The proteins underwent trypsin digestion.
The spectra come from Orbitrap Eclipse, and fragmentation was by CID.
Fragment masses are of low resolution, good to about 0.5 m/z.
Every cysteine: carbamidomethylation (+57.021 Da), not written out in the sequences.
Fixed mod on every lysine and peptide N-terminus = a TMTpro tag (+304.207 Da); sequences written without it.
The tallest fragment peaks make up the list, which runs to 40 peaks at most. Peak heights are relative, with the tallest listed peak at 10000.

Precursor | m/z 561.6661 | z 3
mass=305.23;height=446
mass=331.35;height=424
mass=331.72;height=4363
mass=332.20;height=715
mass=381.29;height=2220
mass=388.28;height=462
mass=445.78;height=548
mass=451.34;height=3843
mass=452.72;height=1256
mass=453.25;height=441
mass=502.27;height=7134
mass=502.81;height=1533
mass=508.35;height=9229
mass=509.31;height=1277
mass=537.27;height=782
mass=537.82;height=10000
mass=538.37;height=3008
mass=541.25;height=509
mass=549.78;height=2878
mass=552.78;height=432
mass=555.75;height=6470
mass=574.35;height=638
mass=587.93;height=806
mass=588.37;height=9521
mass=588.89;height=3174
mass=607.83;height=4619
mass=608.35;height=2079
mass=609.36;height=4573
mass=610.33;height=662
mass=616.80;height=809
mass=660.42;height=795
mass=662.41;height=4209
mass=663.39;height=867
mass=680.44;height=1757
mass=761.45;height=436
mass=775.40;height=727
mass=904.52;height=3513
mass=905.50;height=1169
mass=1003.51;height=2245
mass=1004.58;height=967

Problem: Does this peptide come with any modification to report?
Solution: Nope.

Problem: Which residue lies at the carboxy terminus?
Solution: Residue: lysine (K).

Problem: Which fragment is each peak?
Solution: 537.82 = b7^2+ | 588.37 = b8^2+ | 508.35 = y2 | 502.27 = b6^2+ | 555.75 = precursor-H2O^3+ | 607.83 = b9-H2O^2+ | 609.36 = y3 | 662.41 = y4-H2O | 451.34 = y1 | 904.52 = b5 | 1003.51 = b6 | 381.29 = y5-H2O^2+ | 680.44 = y4 | 509.31 = y2 iso1 | 452.72 = b5^2+ | 905.50 = b5 iso1 | 1004.58 = b6 iso1 | 616.80 = b9^2+ | 660.42 = b3 | 775.40 = b4 | 610.33 = y3 iso1 | 445.78 = y6-H2O^2+ | 388.28 = b4^2+ | 305.23 = y3^2+ | 761.45 = y5-H2O

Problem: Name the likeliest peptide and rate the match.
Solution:
- ELLDEVATGK, probability 0.99

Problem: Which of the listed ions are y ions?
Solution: y1, y2, y3 and y4.